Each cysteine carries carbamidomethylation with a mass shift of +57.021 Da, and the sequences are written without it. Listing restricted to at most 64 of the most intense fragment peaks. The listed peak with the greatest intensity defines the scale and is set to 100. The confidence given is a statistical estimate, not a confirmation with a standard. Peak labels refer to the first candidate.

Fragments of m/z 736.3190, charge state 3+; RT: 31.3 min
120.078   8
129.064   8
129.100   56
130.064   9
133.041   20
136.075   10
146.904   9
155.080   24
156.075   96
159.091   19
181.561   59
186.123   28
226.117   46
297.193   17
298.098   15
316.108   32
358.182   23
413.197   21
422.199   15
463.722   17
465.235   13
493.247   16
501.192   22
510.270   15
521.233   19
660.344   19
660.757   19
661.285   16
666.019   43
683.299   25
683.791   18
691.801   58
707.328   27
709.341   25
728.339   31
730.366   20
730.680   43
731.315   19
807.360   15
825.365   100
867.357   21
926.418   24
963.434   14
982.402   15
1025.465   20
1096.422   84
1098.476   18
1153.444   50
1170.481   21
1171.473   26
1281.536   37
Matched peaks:
156.08 y1
316.11 y2
501.19 y4
825.37 y8
926.42 y9
358.18 b3
707.33 b5
867.36 b6
1096.42 b8
1153.44 b9
1281.54 b10
691.80 b11++
298.10 y2-H2O
683.30 b11-NH3++
731.32 b12-H2O++
129.06 internal GA
155.08 internal PG
186.12 internal GK
226.12 internal PGA
510.27 internal PGAVNA
136.08 immonium Y
159.09 immonium W
Top hit: NSRYWCNDGKTPGAVNACH
Match probability: 0.99
Mods: only the fixed ones
Elemental formula: C91H135N31O30S2
Calculated monoisotopic mass: 2205.9433 Da
Error: -3.7 ppm
From protein: Lysozyme C (LYZ, P61626)
Residues: 78-96
Taxon: Homo sapiens
Neutral mass: 2205.935 Da
Residues the ladder does not order: N1-R3, Y4-W5, N7-D8, P12-V15, N16-A17

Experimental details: This sample is of Homo sapiens origin. Sample conditions: material: tear fluid; extract: endogenous peptides (10 kDa filtrate). The peptides went into the measurement without being digested by a protease. The peptide ions were fragmented by HCD; the mass spectrometer was Orbitrap Eclipse.